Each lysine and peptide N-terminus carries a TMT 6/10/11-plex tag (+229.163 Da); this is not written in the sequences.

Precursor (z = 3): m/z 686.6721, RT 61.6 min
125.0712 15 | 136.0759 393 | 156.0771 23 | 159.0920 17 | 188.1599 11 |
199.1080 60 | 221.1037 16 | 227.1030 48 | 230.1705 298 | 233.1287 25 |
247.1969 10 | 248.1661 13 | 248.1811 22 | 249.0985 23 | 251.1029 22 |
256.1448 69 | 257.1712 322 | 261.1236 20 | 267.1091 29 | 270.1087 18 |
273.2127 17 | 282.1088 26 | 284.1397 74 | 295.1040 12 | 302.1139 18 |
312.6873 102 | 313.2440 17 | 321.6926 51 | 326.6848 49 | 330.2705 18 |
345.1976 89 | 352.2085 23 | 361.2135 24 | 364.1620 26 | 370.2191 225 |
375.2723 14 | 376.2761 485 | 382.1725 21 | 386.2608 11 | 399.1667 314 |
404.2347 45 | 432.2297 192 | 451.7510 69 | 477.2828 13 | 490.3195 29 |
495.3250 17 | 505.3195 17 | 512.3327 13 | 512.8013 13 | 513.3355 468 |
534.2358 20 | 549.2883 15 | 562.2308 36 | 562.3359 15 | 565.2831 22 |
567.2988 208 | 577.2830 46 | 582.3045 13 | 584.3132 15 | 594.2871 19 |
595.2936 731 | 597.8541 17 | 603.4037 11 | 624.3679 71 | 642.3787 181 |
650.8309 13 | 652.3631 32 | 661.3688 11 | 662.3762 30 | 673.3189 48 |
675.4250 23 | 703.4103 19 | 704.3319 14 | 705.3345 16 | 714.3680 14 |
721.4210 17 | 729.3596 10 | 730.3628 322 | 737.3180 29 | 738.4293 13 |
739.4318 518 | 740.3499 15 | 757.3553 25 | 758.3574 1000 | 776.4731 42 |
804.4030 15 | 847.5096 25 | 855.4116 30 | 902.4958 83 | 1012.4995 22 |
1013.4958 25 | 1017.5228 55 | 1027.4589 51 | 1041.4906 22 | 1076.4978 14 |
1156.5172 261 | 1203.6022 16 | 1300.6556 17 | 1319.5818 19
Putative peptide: DSYYPWDYPEHK [firm]
Modified residues: only the fixed ones
Monoisotopic mass: 2056.9936 Da
Mass error: +0.4 ppm
Share of listed intensity explained: 88%
Backbone bonds with an ion: 11 of 11
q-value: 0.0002
Neutral mass: 2056.994 Da
Order not shown by the fragments: none
Fragment assignments:
| m/z | ion |
|---|---|
| 758.36 | b(4) |
| 595.29 | b(3) |
| 739.43 | y(4) |
| 376.28 | y(1) |
| 513.34 | y(2) |
| 136.08 | immonium Y |
| 257.17 | y(2)^2 |
| 730.36 | a(4) |
| 399.17 | internal PWD |
| 230.17 | cleaved tag |
| 1156.52 | b(7) |
| 370.22 | y(4)^2 |
| 567.30 | a(3) |
| 432.23 | b(2) |
| 642.38 | y(3) |
| 312.69 | y(3)-H2O^2 |
| 345.20 | b(1) |
| 902.50 | y(5) |
| 284.14 | internal PW |
| 624.37 | y(3)-H2O |
| 451.75 | y(5)^2 |
| 256.14 | internal PW-CO |
| 199.11 | internal PE-CO |
| 1017.52 | y(6) |
| 321.69 | y(3)^2 |
| 227.10 | internal PE |
| 577.28 | b(3)-H2O |
| 404.23 | a(2) |
| 562.23 | internal YPWD |
| 855.41 | b(5) |
| 267.11 | internal EH |
| 364.16 | internal PEH |
| 1013.50 | a(6) |
| 233.13 | internal YP-CO |
| 361.21 | y(4)-H2O^2 |
| 249.10 | internal EH-H2O |
| 251.10 | internal SY |
| 1041.49 | b(6) |
| 261.12 | internal YP |
| 1319.58 | b(8) |
| 302.11 | internal WD |
| 495.33 | y(2)-H2O |
| 721.42 | y(4)-H2O |
| 159.09 | immonium W |
| 1300.66 | y(8) |
| 1203.60 | y(7) |
| 740.35 | b(4)-H2O |
| 650.83 | y(8)^2 |
Probable second peptide in the scan: MM(ox)NDPLEHATGIEK, charge 3, m/z 687.36; its peaks: y(2) 505.32, y(4) 675.43, b(4) 737.32, y(5) 776.47, y(6) 847.51, b(7) 1076.50

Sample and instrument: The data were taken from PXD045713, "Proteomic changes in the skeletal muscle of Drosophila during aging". Sample source (organism): Drosophila melanogaster. Sample conditions: run type: fraction series; strain: w1118; material: thorax (skeletal muscle), male; mixed conditions: age 1 week and 8 weeks; fraction: 15. The peptides come from proteins digested with trypsin. Instrument: Orbitrap Fusion; fragmentation: HCD.